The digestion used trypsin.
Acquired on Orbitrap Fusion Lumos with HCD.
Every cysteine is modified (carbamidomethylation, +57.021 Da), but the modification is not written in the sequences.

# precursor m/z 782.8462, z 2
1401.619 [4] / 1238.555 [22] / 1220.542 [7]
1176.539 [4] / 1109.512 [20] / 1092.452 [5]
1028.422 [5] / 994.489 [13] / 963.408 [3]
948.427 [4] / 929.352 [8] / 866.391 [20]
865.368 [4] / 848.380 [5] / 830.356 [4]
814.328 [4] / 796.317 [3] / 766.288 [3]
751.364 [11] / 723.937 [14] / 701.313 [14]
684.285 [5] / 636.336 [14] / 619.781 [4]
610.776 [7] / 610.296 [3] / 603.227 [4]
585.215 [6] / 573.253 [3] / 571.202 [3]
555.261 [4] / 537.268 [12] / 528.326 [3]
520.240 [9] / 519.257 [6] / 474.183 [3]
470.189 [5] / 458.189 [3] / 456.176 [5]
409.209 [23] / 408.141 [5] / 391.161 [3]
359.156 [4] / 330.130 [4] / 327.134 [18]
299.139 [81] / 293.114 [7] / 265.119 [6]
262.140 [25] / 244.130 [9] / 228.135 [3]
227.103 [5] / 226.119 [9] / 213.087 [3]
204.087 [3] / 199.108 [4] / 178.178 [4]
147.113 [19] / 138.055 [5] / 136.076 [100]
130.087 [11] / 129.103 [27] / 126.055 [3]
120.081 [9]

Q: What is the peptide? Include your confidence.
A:
1. YYEDKDDVQFDK: 99%

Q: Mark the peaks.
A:
136.076 immonium Y
299.139 a2
129.103 y1-H2O
262.140 y2
409.209 y3
1238.555 y10
866.391 y7
1109.512 y9
147.113 y1
327.134 b2
636.336 y5
701.313 y11++
994.489 y8
537.268 y4
751.364 y6
130.087 y1-NH3
520.240 y4-NH3
244.130 y2-H2O
120.081 immonium F
929.352 b7
1220.542 y10-H2O
610.776 y10-H2O++
293.114 int. YE
265.119 int. YE-CO
519.257 y4-H2O
1028.422 b8
848.380 y7-H2O
456.176 b3
408.141 int. YED
814.328 b6
555.261 y9++
1401.619 y11
330.130 int. DDV
619.781 y10++
359.156 int. DKD
474.183 int. DKDD
228.135 int. VQ
391.161 int. QFD
458.189 int. DDVQ
571.202 b4
796.317 b6-H2O

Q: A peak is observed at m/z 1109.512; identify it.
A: The peak at m/z 1109.512 is the ion y9, which here means the last 9 residues (DKDDVQFDK), charge 1+.

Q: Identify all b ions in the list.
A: b2, b3, b4, b6, b7 and b8.

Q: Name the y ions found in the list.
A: y1, y2, y3, y4, y5, y6, y7, y8, y9, y10 and y11.

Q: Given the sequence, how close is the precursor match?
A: Theoretical m/z 782.8437; mass error +3.1 ppm.